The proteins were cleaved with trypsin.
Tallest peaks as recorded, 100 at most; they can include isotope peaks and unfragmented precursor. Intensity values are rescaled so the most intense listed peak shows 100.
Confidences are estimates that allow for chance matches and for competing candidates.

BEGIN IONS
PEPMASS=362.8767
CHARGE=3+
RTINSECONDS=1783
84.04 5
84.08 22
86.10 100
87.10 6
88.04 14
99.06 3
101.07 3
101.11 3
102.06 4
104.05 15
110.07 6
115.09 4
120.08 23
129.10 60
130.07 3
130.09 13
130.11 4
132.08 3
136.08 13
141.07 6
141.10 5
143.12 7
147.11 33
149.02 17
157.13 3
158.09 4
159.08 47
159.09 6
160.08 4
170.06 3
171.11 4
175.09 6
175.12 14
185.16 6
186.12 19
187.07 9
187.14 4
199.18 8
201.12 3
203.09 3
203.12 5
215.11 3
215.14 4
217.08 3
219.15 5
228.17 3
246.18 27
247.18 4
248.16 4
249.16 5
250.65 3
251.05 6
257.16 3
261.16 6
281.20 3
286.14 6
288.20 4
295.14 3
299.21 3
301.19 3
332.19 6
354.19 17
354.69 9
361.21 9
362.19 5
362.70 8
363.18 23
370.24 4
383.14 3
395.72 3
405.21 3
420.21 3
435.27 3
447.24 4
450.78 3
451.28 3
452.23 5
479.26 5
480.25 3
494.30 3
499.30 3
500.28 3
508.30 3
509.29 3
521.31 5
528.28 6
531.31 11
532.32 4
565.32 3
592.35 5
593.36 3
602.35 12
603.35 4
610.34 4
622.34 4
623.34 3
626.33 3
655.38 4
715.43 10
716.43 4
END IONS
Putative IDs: {"DAGKIAGLDVK": "high, 99%"}
PTMs: none
Monoisotopic mass: 1085.6081 Da
Precursor mass error: +0.2 ppm
Matched intensity: 51%
Bond coverage: 7 of 10
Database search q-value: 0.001
Observed mass: 1085.608 Da
Interpreted peaks:
84.08 → imm(K-NH3)
86.10 → imm(L/I)
87.10 → imm(L/I) isotope
88.04 → a1
101.11 → imm(K)
129.10 → y1-H2O
130.09 → y1-NH3
130.11 → y1-H2O isotope
147.11 → y1
159.08 → a2
160.08 → a2 isotope
187.07 → b2
228.17 → y2-H2O
246.18 → y2
247.18 → y2 isotope
257.16 → int AGK
286.14 → int GLD
299.21 → int GKI
361.21 → y3
370.24 → int AGKI
450.78 → y9²⁺
451.28 → y9²⁺ isotope
531.31 → y5
532.32 → y5 isotope
602.35 → y6
603.35 → y6 isotope
715.43 → y7
716.43 → y7 isotope